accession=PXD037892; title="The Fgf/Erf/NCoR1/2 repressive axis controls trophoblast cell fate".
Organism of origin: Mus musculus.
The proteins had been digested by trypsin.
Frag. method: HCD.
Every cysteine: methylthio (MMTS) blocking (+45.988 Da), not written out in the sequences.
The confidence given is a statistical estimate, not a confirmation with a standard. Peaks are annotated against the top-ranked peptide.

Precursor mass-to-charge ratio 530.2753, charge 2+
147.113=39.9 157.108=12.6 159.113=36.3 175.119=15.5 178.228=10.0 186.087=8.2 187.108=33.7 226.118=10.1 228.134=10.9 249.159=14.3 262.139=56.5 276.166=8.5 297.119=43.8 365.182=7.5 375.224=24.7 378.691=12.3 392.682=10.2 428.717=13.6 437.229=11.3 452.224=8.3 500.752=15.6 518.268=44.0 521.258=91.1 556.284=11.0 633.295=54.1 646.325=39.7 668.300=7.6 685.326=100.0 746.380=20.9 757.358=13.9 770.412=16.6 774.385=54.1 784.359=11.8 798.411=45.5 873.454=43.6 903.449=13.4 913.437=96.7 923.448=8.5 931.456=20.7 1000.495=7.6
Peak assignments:
y1+: 147.113
y2+: 262.139
y3+: 375.224
y9+: 903.449
y9++: 452.224
b6+: 556.284
b7+: 685.326
b8+: 798.411
b9+: 913.437
b7-NH3+: 668.300
a8+: 770.412
Peptide call: RPSSAGELDK 99%
Modifications: none | Molecular formula: C43H74N14O17 | Residues the ladder does not order: P2-G6